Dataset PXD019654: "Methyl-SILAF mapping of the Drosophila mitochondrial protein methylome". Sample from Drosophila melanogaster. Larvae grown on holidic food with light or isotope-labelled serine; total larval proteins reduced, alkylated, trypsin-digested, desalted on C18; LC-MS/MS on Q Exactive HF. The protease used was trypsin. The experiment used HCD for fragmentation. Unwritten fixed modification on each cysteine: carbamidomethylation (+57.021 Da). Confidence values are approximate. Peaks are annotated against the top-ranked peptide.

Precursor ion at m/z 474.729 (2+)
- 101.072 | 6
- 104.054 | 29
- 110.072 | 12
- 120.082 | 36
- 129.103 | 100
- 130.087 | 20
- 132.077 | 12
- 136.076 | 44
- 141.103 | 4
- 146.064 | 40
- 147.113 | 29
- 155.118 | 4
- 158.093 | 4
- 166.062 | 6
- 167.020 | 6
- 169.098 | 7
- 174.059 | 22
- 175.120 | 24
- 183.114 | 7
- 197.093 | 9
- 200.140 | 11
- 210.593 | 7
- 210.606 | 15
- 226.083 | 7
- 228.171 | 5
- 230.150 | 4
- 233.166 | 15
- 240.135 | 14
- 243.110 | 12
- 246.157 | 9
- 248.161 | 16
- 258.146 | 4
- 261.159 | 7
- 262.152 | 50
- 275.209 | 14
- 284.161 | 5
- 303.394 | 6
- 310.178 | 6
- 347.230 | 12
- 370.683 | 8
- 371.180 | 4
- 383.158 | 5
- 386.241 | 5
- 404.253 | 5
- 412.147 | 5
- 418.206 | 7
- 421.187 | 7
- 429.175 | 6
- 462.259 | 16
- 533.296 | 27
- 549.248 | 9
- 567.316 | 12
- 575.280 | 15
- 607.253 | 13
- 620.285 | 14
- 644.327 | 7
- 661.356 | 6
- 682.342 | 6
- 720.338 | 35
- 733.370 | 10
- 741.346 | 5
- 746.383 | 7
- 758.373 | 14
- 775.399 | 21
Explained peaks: 147.11 y1 +K | 248.16 y2 +T | 347.23 y3 +V | 462.26 y4 +D | 533.30 y5 +A | 661.36 y6 +Q | 775.40 y7 +N | 174.06 b1 +[+42.0106]-M | 129.10 y1-18 | 130.09 y1-17 | 230.15 y2-18 | 258.15 y5-18^2 | 644.33 y6-17 | 758.37 y7-17 | 146.06 a1 | 429.18 int. NQAD | 101.07 imm Q | 104.05 imm M
Leading candidate: [+42.0106]-MNQADVTK, probability 99%
Molecular formula: C38H65N11O15S
Monoisotopic mass: 947.4382 Da
Intensity explained: 42%
Source protein: Large ribosomal subunit protein bL17m (mRpL17, Q9W0S6)
Position in protein: 1-8
Species: Drosophila melanogaster